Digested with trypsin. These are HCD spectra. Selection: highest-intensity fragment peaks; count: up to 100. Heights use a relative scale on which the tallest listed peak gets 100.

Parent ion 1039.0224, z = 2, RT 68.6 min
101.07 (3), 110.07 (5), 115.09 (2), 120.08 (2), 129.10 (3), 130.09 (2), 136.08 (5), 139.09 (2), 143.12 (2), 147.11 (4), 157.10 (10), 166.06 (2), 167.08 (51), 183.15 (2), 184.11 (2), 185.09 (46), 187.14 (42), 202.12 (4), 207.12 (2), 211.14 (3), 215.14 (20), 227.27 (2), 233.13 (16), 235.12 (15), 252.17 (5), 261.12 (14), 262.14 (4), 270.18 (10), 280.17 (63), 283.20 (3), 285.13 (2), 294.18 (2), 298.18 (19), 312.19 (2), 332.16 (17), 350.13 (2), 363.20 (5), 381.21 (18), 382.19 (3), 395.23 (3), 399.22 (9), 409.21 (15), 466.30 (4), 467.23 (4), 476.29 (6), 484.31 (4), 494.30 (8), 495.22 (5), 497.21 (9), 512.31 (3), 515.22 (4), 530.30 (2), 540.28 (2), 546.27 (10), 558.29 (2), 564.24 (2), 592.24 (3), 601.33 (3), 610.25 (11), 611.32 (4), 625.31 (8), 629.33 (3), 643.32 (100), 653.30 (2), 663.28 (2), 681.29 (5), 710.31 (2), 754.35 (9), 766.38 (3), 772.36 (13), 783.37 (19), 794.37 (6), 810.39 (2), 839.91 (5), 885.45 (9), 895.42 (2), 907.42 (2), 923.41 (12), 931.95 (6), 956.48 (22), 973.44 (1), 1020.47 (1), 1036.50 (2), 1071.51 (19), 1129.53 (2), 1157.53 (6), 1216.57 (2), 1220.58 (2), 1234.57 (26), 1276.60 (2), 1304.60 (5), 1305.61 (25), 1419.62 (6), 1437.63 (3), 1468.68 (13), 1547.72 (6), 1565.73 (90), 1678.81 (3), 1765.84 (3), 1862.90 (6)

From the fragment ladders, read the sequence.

The neutral mass calculated from the precursor m/z 1039.0224 and charge 2+ is 2076.030 Da.

y series read C-terminus first; origin at water plus a proton (19.018):
y1 147.11: +128.09 = K
y2 262.14: +115.03 = D
y3 409.21: +147.07 = F
y4 546.27: +137.06 = H
y5 643.32: +97.05 = P
y6 772.36: +129.04 = E
y7 885.45: +113.09 = L/I
y8 956.48: +71.03 = A
y9 1071.51: +115.03 = D
y10 1234.57: +163.06 = Y
y11 1305.61: +71.04 = A
y12 1468.68: +163.07 = Y
y13 1565.73: +97.05 = P
y14 1678.81: +113.08 = L/I
y15 1765.84: +87.03 = S
y16 1862.90: +97.06 = P
The whole peptide (MH+) lies 214.14 above the last y ion, matching a gap (could be L/I + T, in either order)

b ions read from the N-terminal end; the starting point is a proton (1.007):
b2 215.14: +214.13 = a gap (could be L/I + T, in either order)
b3 312.19: +97.05 = P
b4 399.22: +87.03 = S
b5 512.31: +113.09 = L/I

What the steps support is [gap 214.13]PSLPYAYDALEPHFDK; they leave the rest open. L stands for leucine or isoleucine, which have the same mass.

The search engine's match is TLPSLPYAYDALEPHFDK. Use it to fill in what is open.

214.13 = TL (calculated 214.132)
The peptide's calculated mass is 2076.020 Da.

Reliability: 0.99
Peaks accounted for:
  110.07 imm H
  120.08 imm F
  129.10 y1-H2O
  130.09 y1-NH3
  136.08 imm Y
  147.11 y1
  157.10 internal PS-CO
  167.08 internal PS-H2O
  183.15 internal LP-CO
  185.09 internal PS
  187.14 a2
  207.12 internal PH-CO
  211.14 internal LP
  215.14 b2
  233.13 internal PY-CO
  235.12 internal PH
  261.12 internal PY
  262.14 y2
  280.17 internal LPS-H2O
  285.13 internal HF
  294.18 b3-H2O
  298.18 internal LPS
  312.19 b3
  332.16 internal PYA
  350.13 internal AYD
  381.21 b4-H2O
  382.19 internal PHF
  395.23 internal PSLP
  399.22 b4
  409.21 y3
  484.31 a5
  494.30 b5-H2O
  495.22 internal PYAY
  497.21 internal PHFD
  512.31 b5
  546.27 y4
  558.29 internal PSLPY
  610.25 internal PYAYD
  625.31 y5-H2O
  629.33 internal PSLPYA
  643.32 y5
  681.29 internal PYAYDA
  754.35 y6-H2O
  772.36 y6
  783.37 y13++
  839.91 y14++
  885.45 y7
  931.95 y16++
  956.48 y8
  1071.51 y9
  1216.57 y10-H2O
  1234.57 y10
  1305.61 y11
  1468.68 y12
  1547.72 y13-H2O
  1565.73 y13
  1678.81 y14
  1765.84 y15
  1862.90 y16